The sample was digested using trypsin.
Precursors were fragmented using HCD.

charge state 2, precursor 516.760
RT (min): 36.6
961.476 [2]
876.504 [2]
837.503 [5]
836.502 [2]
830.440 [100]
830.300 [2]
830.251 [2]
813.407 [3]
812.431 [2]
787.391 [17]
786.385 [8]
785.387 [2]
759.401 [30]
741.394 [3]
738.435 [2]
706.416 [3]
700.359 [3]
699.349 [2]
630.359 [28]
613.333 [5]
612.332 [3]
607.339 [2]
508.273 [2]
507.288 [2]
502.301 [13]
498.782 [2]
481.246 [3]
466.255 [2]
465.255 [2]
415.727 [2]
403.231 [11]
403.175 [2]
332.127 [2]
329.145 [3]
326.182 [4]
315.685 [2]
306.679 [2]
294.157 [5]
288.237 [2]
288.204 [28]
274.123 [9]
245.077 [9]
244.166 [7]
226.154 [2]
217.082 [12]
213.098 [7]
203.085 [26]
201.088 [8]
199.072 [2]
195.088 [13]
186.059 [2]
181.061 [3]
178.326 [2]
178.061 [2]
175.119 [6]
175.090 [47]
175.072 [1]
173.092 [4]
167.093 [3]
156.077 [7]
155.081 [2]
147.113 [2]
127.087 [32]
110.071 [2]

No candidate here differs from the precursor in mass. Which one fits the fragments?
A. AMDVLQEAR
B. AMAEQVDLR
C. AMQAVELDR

B - AMAEQVDLR. The matched b and y ions number 6 for A, 13 for B and 7 for C.

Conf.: 99%
Assigned peaks: 830.440 y7, 175.090 a2, 759.401 y6, 288.204 y2, 630.359 y5, 203.085 b2, 502.301 y4, 403.231 y3, 274.123 b3, 201.088 internal AE, 175.119 y1, 613.333 y5-NH3, 173.092 internal AE-CO, 481.246 y8++, 741.394 y6-H2O, 813.407 y7-NH3, 329.145 internal AEQ, 415.727 y7++, 812.431 y7-H2O, 306.679 y5-H2O++, 332.127 internal MAE, 961.476 y8, 315.685 y5++